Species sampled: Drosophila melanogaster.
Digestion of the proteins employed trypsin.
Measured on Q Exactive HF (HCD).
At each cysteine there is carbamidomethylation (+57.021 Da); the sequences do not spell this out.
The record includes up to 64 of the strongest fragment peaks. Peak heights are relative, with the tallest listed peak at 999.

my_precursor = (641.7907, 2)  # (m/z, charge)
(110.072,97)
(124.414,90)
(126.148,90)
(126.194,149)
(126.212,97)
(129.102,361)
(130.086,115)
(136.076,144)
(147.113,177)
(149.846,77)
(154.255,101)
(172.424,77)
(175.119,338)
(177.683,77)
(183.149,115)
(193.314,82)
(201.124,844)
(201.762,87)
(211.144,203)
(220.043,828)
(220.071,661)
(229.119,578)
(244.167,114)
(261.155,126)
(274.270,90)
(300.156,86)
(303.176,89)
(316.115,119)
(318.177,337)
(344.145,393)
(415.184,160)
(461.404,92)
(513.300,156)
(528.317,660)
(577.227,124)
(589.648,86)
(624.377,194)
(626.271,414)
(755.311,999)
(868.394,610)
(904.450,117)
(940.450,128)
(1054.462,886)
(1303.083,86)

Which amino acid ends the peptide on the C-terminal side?
Residue: arginine (R).

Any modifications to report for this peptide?
The answer is no.

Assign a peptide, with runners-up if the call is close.
VEDAIECYQR
Chance of being right: 0.99

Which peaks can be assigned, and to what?
imm. Y: 136.076
y1: 175.119
a2: 201.124
b2: 229.119
int(DAI): 300.156
y2: 303.176
int(EDA): 316.115
b3: 344.145
b4: 415.184
y4: 626.271
y5: 755.311
y6: 868.394
y8: 1054.462

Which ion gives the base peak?
The signal at m/z 755.311 is annotated y5: the last 5 residues (ECYQR), charge 1+.

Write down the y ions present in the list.
y1, y2, y4, y5, y6 and y8.

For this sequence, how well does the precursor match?
The theoretical value, m/z 641.7903, yields a relative error of +0.7 ppm.

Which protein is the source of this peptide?
Alpha-soluble NSF attachment protein (alphaSnap, Q23983), residues 36 to 45.